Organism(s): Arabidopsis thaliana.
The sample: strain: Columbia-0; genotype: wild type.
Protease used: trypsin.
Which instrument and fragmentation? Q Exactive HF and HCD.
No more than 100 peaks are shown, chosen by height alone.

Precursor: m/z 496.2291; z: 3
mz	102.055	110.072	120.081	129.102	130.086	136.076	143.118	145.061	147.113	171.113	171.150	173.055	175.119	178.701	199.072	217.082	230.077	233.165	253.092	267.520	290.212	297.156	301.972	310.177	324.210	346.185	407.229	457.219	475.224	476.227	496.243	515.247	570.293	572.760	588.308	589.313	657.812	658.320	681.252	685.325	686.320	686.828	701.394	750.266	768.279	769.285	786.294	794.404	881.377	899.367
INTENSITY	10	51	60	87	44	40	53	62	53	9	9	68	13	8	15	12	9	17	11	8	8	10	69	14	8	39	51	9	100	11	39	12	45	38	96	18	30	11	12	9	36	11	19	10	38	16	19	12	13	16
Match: HDETDTSLLENGR (confidence 0.99)
Mods: none | Precursor error: -2.7 ppm | Matched intensity: 36% | Bond coverage: 6 of 12 | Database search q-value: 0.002 | Observed mass: 1485.665 Da | Residues whose order the peaks leave open: H1-D2, E3-S7, N11-G12
Assigned peaks:
475.224  y4
588.308  y5
110.072  Imm-H
570.293  y5-H2O
346.185  y3
768.279  b7-H2O
701.394  y6
786.294  b7
589.313  y5 M+1
899.367  b8
769.285  b7-H2O M+1
175.119  y1
681.252  b6-H2O
476.227  y4 M+1
253.092  b2
102.055  Imm-E
457.219  y4-H2O